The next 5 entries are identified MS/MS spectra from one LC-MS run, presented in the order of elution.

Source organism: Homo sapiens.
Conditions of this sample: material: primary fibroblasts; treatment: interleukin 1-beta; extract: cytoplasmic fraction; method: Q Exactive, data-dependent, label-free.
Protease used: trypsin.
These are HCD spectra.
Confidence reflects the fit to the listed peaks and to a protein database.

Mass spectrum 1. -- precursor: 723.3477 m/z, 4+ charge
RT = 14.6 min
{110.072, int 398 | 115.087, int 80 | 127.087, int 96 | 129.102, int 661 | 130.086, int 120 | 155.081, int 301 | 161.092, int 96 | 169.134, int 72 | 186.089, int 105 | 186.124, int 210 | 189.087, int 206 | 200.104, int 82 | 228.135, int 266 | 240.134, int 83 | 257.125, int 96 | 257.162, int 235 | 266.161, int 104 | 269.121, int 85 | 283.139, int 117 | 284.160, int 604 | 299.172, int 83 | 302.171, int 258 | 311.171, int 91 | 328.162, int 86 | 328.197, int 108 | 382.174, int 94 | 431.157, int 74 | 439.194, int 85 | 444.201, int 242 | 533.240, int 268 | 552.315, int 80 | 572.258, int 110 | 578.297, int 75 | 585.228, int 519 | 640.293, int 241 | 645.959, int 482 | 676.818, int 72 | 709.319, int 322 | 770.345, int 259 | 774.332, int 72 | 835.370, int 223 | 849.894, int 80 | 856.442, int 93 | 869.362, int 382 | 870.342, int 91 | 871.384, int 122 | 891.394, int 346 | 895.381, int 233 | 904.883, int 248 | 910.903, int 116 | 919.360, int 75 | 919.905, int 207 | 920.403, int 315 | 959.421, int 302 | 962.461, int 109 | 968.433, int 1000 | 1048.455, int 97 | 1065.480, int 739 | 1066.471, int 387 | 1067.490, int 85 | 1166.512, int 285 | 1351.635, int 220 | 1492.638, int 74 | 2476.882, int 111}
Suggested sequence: TSIVQAAAGGVPGGGSNN(deam)GKTPVC(cam)HQC(cam)HK - 0.85; alternatively TSIVQAAAGGVPGGGSN(deam)NGKTPVC(cam)HQC(cam)HK - 0.10
Order taken from the database: T1-S2, V4-G10, G14-N18, G19-K20, C27-K29
Fragment annotation, taking the likeliest candidate:
mz,ion
444.201,y3
572.258,y4
709.319,y5
869.362,y6
968.433,y7
1065.480,y8
533.240,y8(2+)
1166.512,y9
1351.635,y11
891.394,y16(2+)
919.905,y17(2+)
645.959,y18(3+)
189.087,b2
302.171,b3
856.442,b10
129.102,y1-H2O
130.086,y1-NH3
266.161,y2-H2O
1048.455,y8-NH3
910.903,y17-H2O(2+)
959.421,y18-H2O(2+)
1066.471,y21-NH3(2+)
284.160,b3-H2O
161.092,a2
127.087,int. PG-CO
155.081,int. PG
186.089,int. AGG
186.124,int. GK
200.104,int. QA
228.135,int. VQ
257.125,int. AAGG
299.172,int. VQA
311.171,int. GGVP
110.072,H immonium
920.403,y17(2+) iso1

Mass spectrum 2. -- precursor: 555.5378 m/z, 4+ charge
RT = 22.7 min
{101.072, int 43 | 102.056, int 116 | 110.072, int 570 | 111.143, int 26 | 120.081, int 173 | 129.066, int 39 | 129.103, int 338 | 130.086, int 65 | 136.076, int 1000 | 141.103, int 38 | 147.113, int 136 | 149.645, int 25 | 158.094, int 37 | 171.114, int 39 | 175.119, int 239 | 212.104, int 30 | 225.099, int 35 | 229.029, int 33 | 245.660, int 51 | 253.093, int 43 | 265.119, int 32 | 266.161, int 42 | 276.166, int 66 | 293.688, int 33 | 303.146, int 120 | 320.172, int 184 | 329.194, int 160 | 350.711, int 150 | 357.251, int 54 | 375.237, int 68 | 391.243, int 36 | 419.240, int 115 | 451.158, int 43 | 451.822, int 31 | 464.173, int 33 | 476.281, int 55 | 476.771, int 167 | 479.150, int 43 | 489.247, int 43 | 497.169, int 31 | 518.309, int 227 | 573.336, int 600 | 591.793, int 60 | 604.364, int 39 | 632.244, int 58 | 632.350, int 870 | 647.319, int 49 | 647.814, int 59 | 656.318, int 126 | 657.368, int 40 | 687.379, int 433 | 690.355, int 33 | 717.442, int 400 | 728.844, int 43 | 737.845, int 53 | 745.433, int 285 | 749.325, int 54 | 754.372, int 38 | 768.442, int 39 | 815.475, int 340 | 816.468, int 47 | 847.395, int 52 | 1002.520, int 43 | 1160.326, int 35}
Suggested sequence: YRVVNLYEDDHKNPTVTR - 0.99
Order taken from the database: Y1-R2
Fragment annotation:
mz,ion
175.119,y1
276.166,y2
375.237,y3
476.281,y4
573.336,y5
687.379,y6
815.475,y7
476.771,y8(2+)
591.793,y10(2+)
656.318,y11(2+)
737.845,y12(2+)
320.172,b2
419.240,b3
518.309,b4
632.350,b5
745.433,b6
158.094,y1-NH3
647.319,y11-H2O(2+)
728.844,y12-H2O(2+)
303.146,b2-NH3
391.243,a3
717.442,a6
212.104,int. NP
225.099,int. DH-CO
253.093,int. DH
266.161,int. HK
102.056,E immonium
110.072,H immonium
136.076,Y immonium

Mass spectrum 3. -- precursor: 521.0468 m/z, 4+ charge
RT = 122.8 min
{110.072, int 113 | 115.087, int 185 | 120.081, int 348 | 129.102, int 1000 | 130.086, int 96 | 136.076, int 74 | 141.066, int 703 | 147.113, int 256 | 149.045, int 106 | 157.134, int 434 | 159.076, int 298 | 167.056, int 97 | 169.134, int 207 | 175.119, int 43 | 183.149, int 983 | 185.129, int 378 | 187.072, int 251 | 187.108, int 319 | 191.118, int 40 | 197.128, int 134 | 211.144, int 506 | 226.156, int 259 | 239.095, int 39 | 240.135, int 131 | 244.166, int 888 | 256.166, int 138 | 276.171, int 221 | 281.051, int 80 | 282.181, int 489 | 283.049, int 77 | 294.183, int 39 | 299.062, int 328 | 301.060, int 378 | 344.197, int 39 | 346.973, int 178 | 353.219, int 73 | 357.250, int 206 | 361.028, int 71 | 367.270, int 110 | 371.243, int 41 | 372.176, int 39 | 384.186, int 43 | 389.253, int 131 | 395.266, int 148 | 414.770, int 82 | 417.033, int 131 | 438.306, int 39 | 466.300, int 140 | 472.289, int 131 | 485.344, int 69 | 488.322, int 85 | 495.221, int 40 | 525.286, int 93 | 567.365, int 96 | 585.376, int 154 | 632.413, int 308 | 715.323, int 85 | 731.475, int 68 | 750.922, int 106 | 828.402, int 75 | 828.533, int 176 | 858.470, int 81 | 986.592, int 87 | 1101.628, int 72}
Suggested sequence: ADPLALAAEKDGTPVFKLPK - 0.99
Order taken from the database: A1-D2, P3-L6, A7-K10, G12-T13
Fragment annotation:
mz,ion
147.113,y1
244.166,y2
357.250,y3
485.344,y4
632.413,y5
731.475,y6
828.533,y7
414.770,y7(2+)
986.592,y9
1101.628,y10
750.922,y14(2+)
187.072,b2
129.102,y1-H2O
130.086,y1-NH3
226.156,y2-H2O
159.076,a2
256.166,int. ALA
282.181,int. PLA
344.197,int. PVF
389.253,int. FKL
395.266,int. PLAL
466.300,int. PLALA
472.289,int. PVFK
488.322,int. VFKL
585.376,int. PVFKL
120.081,F immonium

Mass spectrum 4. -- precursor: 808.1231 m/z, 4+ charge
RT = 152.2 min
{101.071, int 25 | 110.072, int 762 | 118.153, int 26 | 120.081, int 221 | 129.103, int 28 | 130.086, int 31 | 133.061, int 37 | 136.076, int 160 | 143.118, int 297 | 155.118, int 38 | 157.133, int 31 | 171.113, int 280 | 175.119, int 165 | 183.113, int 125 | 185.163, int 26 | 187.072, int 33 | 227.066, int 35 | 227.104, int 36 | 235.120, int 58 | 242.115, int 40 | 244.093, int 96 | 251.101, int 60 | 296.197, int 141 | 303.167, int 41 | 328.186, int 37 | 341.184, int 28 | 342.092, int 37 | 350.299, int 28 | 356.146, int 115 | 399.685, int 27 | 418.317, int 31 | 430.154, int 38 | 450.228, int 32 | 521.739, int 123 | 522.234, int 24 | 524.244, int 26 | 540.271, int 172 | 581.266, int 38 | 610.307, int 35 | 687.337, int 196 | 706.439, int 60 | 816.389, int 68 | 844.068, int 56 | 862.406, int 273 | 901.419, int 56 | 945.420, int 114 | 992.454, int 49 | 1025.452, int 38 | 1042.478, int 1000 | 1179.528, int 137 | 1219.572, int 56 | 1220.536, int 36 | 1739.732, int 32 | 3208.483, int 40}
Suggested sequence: VADQDGDSMATREELTAFLHPEEFPHMR - 0.90
Order taken from the database: V1-A2, D3-L19, P25-M27
Fragment annotation:
mz,ion
175.119,y1
540.271,y4
687.337,y5
816.389,y6
945.420,y7
1042.478,y8
521.739,y8(2+)
1179.528,y9
171.113,b2
399.685,y6-H2O(2+)
1025.452,y8-NH3
581.266,y9-H2O(2+)
143.118,a2
187.072,int. AD
227.104,int. PE
235.120,int. HP
244.093,int. DQ
356.146,int. PEE
430.154,int. ADQD
101.071,Q immonium
110.072,H immonium
120.081,F immonium

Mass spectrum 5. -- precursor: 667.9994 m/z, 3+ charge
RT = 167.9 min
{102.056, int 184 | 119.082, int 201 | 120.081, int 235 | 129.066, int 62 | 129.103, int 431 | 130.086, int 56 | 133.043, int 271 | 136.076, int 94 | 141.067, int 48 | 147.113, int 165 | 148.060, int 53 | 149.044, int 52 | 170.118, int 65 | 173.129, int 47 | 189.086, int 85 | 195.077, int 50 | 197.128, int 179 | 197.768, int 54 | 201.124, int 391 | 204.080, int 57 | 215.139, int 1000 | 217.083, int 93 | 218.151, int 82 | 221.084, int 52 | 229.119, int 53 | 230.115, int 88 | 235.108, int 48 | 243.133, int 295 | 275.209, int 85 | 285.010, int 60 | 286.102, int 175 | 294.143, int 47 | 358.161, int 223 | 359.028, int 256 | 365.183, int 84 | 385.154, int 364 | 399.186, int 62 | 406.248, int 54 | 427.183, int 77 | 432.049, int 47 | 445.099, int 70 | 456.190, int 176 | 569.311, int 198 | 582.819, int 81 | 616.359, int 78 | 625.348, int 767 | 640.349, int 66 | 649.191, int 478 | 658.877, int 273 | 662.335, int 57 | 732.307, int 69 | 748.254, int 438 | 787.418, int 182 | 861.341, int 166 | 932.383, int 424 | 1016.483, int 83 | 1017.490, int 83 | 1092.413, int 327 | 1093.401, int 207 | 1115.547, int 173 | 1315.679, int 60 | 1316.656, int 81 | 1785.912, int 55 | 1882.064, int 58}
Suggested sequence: LEDLSESIVNDFAYMKK - 0.99
Order taken from the database: L1-E2, L4-E6, S7-I8, N10-D11
Fragment annotation:
mz,ion
147.113,y1
275.209,y2
406.248,y3
569.311,y4
640.349,y5
787.418,y6
1016.483,y8
1115.547,y9
1315.679,y11
243.133,b2
358.161,b3
129.103,y1-H2O
130.086,y1-NH3
215.139,a2
102.056,E immonium
120.081,F immonium
136.076,Y immonium
1017.490,y8 iso1